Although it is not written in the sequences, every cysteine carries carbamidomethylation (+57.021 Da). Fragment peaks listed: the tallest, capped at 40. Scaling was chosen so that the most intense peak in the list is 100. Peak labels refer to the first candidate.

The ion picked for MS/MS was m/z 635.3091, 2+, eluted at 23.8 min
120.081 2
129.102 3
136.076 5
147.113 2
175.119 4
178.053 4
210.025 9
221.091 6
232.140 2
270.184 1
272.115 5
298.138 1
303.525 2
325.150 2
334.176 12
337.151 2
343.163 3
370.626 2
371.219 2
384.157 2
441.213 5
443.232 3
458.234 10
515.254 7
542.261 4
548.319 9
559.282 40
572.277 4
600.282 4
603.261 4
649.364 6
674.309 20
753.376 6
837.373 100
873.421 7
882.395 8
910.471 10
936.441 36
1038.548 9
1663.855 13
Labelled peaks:
- 175.12: y1 +R
- 232.14: y2 +G
- 458.23: y4 +PE
- 559.28: y5 +T
- 674.31: y6 +D
- 837.37: y7 +Y
- 936.44: y8 +V
- 221.09: b2 +YG
- 334.18: b3 +L
- 441.21: y4-NH3
- 542.26: y5-NH3
- 270.18: internal-GLV
- 136.08: imm Y
Top candidate: YGLVYDTPEGR
Match confidence: 99%
Also possible: none in contention
Molecular formula: C57H84N14O19
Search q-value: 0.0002
Protein match: Protoporphyrinogen oxidase (Ppx1, Q9T0P9)
Location: 339-349
Protein's organism: Chlamydomonas reinhardtii
Measured neutral mass: 1268.604 Da

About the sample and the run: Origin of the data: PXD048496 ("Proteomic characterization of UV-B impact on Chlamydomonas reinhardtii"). Sample origin: Chlamydomonas reinhardtii. Experimental condition: material: cells, membrane-enriched pellet; treatment: UV-B; time: 16 h; medium: High Salt Medium. Enzyme used for proteolysis: trypsin. Mass spectrometer: Q Exactive HF.